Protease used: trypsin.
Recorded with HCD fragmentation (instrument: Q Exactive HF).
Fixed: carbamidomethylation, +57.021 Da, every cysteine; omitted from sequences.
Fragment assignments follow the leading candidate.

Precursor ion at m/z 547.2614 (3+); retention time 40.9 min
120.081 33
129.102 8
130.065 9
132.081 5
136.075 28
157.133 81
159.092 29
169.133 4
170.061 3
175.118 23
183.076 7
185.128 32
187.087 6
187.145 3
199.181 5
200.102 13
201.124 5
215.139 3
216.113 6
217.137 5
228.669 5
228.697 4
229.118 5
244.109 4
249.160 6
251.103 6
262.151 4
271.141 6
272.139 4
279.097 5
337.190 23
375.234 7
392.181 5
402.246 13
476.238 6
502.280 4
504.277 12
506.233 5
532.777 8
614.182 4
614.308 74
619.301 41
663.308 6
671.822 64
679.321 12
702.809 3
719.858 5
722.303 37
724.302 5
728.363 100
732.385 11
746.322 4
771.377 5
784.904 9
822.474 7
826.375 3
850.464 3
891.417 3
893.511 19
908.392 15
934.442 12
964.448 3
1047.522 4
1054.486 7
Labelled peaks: [(175.118, "y1 +R"), (262.151, "y2 +S"), (375.234, "y3 +I"), (504.277, "y4 +E"), (619.301, "y5 +D"), (732.385, "y6 +L"), (506.233, "b4"), (722.303, "b6 +TD"), (908.392, "b7 +W"), (120.081, "imm F"), (159.092, "imm W")]
Proposed peptides:
1) RFSDTDWLDEISR (prob. 0.99)
Mods: none
Theoretical neutral mass: 1638.7638 Da
Explained intensity: 24%
Precursor neutral mass: 1638.762 Da
Specificity: one end was not made by the enzyme
Residues the ladder does not order: R1-D4, T5-D6